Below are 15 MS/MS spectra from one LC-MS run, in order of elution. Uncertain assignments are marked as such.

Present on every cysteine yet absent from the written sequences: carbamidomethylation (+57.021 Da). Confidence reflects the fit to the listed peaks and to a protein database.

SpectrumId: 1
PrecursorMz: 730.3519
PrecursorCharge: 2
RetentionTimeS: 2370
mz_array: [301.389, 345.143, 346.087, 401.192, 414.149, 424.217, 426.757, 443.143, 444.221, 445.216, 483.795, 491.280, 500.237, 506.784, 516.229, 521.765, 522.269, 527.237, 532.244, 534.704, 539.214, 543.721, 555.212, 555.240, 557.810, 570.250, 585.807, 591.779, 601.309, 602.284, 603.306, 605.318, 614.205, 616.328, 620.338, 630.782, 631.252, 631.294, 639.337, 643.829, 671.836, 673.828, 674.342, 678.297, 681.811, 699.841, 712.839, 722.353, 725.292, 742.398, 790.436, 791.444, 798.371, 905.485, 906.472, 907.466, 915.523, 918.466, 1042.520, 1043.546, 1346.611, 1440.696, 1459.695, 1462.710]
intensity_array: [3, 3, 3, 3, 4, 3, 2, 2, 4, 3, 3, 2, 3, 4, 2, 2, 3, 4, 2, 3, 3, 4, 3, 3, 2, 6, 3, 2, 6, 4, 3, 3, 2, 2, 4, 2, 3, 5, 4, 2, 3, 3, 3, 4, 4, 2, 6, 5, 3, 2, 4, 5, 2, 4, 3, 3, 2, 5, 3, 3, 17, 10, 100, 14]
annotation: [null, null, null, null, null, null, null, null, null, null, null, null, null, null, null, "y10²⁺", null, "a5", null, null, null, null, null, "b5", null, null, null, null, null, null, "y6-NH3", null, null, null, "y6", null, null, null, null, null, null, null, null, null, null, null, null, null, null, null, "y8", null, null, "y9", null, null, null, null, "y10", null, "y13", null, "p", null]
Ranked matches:
1) LSGCHDGLASSISR, good
Modifications: only the fixed ones | Molecular formula: C58H98N20O22S | Calculated mass: 1458.6885 Da | Bond coverage: 5 of 13

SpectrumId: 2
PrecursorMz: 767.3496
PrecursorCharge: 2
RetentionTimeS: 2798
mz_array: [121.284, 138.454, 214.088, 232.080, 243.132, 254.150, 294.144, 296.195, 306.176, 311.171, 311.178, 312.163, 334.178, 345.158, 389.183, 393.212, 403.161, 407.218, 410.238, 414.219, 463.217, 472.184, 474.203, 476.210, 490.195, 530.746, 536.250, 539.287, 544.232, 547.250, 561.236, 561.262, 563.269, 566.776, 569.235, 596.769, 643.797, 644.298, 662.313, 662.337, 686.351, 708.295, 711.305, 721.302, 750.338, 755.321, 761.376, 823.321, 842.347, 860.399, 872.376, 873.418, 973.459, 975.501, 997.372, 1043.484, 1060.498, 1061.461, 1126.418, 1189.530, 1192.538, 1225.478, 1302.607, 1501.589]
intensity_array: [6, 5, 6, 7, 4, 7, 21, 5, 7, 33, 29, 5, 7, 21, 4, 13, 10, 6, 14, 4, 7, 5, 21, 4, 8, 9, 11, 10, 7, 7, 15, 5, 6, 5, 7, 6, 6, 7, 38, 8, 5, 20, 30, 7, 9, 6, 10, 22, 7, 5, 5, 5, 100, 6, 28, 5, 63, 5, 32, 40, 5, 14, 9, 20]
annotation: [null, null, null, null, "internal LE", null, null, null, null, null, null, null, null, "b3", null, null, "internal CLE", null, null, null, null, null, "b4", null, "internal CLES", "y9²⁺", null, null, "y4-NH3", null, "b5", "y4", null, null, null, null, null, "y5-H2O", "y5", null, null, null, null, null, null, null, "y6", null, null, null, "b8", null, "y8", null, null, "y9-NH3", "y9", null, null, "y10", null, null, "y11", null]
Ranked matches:
1) ACLESPDVTEEQR, firm
Modifications: only the fixed ones | Molecular formula: C61H100N18O26S | Calculated mass: 1532.6777 Da | Bond coverage: 7 of 12

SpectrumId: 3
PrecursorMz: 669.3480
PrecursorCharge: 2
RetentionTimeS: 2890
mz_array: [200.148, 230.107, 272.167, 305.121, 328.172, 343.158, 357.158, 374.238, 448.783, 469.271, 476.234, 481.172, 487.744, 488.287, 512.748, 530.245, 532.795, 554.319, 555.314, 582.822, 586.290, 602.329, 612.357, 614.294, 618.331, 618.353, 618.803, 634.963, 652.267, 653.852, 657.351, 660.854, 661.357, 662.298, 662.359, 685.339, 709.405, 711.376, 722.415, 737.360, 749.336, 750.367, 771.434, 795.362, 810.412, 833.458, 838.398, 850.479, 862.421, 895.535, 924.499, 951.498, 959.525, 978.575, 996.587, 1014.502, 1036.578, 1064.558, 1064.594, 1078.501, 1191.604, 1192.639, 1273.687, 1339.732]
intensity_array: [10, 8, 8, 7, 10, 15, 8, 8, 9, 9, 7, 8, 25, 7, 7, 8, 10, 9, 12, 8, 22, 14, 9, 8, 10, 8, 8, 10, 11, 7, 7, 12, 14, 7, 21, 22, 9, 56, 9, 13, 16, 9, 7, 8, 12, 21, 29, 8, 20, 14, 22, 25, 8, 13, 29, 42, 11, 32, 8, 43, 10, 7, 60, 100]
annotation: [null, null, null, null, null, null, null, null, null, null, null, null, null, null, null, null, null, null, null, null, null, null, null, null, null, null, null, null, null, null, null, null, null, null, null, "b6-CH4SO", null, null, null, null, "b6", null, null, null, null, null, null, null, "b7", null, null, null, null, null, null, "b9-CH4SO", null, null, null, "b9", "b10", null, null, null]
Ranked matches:
1) RM(+15.99)PNAYLTDLK, good
Modifications: oxidation on M2 | Molecular formula: C58H96N16O18S | Calculated mass: 1336.6809 Da | Bond coverage: 4 of 10

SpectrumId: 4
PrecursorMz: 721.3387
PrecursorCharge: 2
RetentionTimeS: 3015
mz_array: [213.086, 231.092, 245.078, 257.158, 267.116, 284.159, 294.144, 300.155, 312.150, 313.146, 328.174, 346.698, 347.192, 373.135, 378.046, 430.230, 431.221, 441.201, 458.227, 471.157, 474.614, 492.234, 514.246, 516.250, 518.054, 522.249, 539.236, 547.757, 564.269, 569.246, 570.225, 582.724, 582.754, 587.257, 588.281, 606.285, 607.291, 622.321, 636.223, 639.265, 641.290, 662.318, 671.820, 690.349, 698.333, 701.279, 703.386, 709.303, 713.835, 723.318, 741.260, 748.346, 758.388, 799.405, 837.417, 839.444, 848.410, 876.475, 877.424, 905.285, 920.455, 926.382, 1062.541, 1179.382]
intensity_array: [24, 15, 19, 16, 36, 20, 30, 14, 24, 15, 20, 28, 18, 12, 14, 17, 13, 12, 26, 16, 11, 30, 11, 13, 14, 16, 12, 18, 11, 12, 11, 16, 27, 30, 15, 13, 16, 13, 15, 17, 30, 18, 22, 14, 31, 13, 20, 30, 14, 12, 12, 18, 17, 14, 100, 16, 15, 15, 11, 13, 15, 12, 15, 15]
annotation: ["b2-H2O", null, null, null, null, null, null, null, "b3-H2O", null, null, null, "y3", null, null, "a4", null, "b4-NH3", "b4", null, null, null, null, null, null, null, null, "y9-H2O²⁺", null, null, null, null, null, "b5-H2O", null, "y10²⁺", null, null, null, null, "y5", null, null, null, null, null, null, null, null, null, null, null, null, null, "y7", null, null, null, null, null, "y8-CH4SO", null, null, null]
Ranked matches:
1) ETVQM(+15.99)PVMYAEK, good
Modifications: oxidation on M5 | Molecular formula: C62H100N14O21S2 | Calculated mass: 1440.6629 Da | Bond coverage: 5 of 11

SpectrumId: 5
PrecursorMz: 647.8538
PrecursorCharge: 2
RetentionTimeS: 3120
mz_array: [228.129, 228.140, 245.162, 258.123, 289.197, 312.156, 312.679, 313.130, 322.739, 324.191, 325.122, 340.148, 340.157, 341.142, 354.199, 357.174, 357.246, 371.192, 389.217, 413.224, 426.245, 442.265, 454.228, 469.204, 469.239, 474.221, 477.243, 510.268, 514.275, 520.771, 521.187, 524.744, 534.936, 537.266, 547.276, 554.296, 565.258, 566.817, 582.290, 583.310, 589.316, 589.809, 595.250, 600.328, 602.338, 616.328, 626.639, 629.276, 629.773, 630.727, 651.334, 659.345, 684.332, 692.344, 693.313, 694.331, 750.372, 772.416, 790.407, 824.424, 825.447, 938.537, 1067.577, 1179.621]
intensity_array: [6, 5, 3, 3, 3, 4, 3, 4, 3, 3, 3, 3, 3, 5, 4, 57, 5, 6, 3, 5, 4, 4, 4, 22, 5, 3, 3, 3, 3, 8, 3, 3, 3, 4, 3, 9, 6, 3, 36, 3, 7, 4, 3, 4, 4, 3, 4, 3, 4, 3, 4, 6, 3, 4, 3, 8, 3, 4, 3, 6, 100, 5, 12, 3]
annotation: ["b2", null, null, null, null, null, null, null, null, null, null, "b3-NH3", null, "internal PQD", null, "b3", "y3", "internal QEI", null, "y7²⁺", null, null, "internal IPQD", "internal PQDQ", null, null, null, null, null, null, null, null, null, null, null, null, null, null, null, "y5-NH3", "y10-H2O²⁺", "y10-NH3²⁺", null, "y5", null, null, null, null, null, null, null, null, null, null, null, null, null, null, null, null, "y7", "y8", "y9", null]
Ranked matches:
1) VQEIPQDQLPK, firm
Modifications: none | Molecular formula: C57H95N15O19 | Calculated mass: 1293.6929 Da | Bond coverage: 5 of 10

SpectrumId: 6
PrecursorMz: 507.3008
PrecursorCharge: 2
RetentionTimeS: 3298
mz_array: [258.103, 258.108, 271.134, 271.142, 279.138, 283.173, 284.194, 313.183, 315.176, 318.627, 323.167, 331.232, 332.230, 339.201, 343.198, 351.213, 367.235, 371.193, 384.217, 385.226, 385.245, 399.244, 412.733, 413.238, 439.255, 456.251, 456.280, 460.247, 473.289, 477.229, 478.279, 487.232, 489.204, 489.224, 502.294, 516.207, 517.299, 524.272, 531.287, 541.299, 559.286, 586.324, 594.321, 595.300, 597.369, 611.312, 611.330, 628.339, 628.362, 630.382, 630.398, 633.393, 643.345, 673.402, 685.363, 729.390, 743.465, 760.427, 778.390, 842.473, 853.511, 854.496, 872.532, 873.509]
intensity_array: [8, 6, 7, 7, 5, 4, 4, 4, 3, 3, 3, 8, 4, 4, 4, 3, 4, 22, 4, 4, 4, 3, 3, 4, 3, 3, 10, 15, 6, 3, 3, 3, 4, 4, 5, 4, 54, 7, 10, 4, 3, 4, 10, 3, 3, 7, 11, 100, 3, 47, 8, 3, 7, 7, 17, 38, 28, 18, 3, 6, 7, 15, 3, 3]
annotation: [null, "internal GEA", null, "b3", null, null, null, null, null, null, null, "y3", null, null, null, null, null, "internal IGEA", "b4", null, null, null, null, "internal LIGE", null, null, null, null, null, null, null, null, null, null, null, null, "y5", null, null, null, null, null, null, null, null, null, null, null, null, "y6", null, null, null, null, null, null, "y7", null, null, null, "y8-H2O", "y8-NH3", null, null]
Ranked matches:
1) AAQLIGEAIK, good
Modifications: none | Molecular formula: C45H80N12O14 | Calculated mass: 1012.5917 Da | Bond coverage: 4 of 9

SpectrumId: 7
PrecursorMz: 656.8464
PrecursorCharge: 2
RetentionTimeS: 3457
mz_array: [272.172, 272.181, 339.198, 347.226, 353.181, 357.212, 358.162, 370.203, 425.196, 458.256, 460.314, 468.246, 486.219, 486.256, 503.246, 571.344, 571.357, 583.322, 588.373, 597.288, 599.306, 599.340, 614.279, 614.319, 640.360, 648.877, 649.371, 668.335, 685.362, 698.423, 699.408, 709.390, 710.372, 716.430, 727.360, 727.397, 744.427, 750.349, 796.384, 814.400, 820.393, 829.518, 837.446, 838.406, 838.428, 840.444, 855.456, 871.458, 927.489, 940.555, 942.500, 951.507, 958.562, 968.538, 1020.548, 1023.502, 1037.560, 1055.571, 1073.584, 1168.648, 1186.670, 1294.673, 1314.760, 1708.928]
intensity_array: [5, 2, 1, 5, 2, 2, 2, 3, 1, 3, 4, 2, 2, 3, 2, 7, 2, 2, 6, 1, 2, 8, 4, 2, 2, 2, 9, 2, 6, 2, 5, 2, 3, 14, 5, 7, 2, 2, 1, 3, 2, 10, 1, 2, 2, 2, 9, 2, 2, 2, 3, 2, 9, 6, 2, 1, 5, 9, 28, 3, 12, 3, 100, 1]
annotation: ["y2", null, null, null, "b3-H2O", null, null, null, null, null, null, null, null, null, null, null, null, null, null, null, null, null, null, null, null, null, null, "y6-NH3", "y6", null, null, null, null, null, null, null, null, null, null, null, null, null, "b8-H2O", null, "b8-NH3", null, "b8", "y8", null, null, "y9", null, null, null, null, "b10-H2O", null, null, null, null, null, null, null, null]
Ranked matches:
1) QEIASVINADPR, good
Modifications: none | Molecular formula: C55H93N17O20 | Calculated mass: 1311.6783 Da | Bond coverage: 5 of 11

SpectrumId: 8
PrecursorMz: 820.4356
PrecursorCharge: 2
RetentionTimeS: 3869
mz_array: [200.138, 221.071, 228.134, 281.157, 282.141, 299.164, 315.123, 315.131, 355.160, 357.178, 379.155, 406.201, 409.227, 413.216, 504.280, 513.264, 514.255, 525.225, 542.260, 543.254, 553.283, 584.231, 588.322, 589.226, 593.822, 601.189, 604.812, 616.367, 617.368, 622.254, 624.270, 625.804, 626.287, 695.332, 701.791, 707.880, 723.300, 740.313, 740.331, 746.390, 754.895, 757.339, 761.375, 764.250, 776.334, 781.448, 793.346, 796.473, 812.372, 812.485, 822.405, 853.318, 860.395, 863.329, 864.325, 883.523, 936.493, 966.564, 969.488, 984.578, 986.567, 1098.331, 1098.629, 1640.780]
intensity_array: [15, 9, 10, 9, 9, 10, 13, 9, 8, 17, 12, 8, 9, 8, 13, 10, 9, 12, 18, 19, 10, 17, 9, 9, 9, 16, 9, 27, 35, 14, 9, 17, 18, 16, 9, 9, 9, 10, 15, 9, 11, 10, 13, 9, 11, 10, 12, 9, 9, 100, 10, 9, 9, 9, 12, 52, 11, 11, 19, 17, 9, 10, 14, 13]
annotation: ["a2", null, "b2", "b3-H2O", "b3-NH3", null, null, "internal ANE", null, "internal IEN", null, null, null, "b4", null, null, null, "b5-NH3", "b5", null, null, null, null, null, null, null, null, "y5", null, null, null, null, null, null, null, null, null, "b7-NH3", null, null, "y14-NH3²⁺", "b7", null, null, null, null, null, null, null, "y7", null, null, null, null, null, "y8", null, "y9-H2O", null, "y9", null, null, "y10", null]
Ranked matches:
1) NLANENTAPVIENLK, firm
Modifications: none | Molecular formula: C70H118N20O25 | Calculated mass: 1638.8577 Da | Bond coverage: 7 of 14

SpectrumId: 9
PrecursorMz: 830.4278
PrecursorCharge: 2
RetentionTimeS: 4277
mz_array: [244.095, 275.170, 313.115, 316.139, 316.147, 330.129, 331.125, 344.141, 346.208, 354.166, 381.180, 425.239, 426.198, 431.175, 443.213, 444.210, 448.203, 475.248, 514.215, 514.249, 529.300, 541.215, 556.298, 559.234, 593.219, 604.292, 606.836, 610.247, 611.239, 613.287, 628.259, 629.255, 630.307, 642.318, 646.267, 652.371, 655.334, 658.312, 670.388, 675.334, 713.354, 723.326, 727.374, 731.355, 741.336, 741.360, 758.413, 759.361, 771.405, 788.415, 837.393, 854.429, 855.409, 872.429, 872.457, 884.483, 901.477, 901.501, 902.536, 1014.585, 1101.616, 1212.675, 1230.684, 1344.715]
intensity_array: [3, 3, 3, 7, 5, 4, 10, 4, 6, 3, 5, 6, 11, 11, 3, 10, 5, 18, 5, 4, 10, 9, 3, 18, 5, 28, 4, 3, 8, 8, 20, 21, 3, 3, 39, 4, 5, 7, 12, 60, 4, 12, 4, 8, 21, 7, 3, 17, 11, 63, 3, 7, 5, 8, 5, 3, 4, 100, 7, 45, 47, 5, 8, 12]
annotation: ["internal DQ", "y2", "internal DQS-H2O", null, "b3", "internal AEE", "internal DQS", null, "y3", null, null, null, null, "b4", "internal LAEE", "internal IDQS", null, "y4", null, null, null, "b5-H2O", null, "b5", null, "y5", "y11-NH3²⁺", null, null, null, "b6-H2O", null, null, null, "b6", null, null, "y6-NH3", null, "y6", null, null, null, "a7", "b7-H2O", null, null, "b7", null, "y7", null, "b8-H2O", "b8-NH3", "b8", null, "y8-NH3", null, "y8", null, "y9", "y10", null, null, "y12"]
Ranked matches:
1) SDIDQSIILAEEAQK, firm
Modifications: none | Molecular formula: C70H118N18O28 | Calculated mass: 1658.8363 Da | Bond coverage: 11 of 14

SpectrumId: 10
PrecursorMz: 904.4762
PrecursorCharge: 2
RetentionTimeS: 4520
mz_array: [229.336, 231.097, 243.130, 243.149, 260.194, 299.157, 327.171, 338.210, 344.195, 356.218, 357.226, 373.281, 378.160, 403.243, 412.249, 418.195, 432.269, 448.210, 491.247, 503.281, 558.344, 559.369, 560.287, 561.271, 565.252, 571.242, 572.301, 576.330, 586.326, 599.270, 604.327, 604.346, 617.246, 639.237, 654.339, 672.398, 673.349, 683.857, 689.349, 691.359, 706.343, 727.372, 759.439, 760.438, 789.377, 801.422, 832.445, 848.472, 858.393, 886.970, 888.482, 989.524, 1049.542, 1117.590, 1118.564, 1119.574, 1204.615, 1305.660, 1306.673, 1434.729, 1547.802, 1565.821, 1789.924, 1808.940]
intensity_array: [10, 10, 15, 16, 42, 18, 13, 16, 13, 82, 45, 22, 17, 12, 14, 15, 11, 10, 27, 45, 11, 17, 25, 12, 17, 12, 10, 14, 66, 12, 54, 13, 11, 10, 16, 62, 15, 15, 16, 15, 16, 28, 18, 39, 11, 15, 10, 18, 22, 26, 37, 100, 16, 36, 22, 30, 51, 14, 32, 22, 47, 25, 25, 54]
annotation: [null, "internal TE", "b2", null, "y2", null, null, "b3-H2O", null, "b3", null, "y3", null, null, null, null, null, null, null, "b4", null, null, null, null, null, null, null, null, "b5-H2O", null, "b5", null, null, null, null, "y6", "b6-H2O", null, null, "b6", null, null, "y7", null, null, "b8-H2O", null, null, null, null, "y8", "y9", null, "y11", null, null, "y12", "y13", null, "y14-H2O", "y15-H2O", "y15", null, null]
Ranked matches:
1) EIIFTSGATESNNAILK, firm
Modifications: none | Molecular formula: C79H130N20O28 | Calculated mass: 1806.9363 Da | Bond coverage: 11 of 16

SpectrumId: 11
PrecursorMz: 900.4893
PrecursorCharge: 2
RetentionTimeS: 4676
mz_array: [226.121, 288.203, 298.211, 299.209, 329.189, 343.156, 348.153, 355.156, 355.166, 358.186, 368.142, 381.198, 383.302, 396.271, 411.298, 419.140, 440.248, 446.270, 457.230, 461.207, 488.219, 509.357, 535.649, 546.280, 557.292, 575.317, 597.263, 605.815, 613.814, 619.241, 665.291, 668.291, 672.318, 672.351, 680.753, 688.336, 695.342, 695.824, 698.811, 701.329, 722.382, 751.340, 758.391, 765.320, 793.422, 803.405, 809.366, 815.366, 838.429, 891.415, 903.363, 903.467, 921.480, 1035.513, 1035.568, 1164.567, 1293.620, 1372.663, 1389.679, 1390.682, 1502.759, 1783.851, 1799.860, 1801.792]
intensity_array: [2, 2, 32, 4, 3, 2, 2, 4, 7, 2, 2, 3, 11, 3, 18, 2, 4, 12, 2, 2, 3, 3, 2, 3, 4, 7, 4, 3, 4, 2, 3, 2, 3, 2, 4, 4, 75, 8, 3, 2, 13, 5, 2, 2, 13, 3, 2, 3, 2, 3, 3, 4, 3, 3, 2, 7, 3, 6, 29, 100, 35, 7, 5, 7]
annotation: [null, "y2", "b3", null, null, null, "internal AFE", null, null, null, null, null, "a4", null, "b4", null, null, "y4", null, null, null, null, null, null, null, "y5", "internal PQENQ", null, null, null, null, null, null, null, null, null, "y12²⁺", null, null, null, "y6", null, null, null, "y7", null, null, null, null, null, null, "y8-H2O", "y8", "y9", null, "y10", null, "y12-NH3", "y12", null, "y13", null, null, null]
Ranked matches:
1) LAIIPQENQAFEGTIR, firm
Modifications: none | Molecular formula: C80H130N22O25 | Calculated mass: 1798.9577 Da | Bond coverage: 10 of 15

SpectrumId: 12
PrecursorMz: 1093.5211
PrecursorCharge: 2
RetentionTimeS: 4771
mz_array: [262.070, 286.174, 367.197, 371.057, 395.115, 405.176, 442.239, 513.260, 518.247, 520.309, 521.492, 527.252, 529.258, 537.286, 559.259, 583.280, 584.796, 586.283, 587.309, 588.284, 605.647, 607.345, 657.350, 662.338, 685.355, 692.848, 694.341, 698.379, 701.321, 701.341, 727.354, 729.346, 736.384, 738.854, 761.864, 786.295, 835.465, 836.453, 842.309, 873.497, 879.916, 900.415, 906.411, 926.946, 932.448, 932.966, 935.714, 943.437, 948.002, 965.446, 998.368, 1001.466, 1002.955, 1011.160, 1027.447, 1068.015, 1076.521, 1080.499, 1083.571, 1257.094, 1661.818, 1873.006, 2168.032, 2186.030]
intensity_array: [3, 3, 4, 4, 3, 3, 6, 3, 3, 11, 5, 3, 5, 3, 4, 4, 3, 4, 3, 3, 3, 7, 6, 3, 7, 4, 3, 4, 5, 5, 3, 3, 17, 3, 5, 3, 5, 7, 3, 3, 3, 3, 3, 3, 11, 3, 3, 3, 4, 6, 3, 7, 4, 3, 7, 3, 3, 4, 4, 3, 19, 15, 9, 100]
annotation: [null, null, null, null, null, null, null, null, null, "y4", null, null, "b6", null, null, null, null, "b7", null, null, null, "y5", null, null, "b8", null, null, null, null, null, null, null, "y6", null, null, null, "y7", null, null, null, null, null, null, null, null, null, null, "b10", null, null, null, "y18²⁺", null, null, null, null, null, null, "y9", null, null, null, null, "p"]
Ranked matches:
1) ALAGESGVEECTFVESPLYK, firm
Modifications: only the fixed ones | Molecular formula: C96H148N22O34S | Calculated mass: 2185.0249 Da | Bond coverage: 10 of 19

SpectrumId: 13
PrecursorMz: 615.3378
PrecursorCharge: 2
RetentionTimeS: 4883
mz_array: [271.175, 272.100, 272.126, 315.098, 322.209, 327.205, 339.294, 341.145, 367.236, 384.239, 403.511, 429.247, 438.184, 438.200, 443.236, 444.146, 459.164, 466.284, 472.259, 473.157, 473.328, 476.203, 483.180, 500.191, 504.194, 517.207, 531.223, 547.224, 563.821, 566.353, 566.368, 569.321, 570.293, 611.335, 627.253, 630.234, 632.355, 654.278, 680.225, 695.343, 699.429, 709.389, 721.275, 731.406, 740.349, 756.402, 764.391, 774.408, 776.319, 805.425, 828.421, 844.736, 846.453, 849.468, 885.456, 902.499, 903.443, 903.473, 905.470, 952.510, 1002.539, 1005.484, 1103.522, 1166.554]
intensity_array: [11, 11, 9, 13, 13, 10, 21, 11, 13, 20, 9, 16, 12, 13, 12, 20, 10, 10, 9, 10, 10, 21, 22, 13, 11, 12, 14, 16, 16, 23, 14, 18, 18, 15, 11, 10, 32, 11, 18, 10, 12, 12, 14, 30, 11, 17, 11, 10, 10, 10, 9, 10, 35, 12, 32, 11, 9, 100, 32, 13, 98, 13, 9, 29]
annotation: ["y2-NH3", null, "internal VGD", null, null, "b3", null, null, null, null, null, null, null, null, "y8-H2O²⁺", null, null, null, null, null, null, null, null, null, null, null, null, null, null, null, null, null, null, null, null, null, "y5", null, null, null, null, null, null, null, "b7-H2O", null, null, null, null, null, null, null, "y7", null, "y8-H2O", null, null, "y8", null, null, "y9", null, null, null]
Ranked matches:
1) NLVGDVCAIIR, good
Modifications: only the fixed ones | Molecular formula: C52H92N16O16S | Calculated mass: 1228.6598 Da | Bond coverage: 4 of 10

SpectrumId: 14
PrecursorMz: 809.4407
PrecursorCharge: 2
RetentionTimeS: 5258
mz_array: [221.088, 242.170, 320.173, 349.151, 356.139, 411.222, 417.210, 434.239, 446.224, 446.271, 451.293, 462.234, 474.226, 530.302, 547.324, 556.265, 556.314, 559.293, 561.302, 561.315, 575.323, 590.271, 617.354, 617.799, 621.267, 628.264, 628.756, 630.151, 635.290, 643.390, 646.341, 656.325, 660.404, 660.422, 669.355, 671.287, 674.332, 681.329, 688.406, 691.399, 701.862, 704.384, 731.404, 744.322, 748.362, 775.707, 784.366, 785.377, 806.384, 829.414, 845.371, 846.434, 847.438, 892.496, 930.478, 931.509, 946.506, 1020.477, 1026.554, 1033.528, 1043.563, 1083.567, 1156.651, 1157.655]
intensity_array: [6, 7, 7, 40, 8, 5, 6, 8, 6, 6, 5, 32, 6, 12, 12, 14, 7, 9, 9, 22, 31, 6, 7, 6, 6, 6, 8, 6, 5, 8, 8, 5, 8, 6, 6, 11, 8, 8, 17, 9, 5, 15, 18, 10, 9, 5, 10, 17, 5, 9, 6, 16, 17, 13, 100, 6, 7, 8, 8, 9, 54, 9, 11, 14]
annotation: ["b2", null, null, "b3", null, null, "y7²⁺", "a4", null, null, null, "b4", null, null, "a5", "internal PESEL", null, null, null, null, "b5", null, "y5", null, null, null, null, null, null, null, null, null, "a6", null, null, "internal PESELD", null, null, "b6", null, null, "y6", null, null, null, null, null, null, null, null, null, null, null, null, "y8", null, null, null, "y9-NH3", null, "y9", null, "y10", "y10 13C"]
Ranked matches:
1) GYQILLPESELDLK, firm
Modifications: none | Molecular formula: C74H120N16O24 | Calculated mass: 1616.8661 Da | Bond coverage: 8 of 13

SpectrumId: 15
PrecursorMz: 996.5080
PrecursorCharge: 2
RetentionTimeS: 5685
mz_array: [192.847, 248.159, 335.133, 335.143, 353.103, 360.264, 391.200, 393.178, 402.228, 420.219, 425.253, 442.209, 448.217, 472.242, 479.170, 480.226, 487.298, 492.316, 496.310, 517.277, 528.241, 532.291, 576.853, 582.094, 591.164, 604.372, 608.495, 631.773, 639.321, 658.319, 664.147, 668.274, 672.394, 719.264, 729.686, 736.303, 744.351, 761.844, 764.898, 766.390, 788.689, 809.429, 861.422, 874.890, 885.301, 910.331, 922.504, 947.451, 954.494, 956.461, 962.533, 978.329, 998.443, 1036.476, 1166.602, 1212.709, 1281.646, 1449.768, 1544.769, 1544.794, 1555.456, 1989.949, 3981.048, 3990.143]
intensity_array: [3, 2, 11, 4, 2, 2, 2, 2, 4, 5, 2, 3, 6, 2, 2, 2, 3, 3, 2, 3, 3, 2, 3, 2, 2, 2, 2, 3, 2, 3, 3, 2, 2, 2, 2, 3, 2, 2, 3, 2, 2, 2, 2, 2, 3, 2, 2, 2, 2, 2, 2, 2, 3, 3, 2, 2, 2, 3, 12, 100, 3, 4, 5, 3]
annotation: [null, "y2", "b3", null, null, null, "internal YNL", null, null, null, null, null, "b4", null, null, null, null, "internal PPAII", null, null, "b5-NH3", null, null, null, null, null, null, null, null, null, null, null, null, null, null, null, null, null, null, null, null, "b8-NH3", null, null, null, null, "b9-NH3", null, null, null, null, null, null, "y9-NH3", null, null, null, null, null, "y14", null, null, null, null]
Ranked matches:
1) GYNLPPAIISVFDENNTK, tentative

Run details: organism=Schizosaccharomyces pombe 927. The protease used was trypsin. The instrument was timsTOF Pro.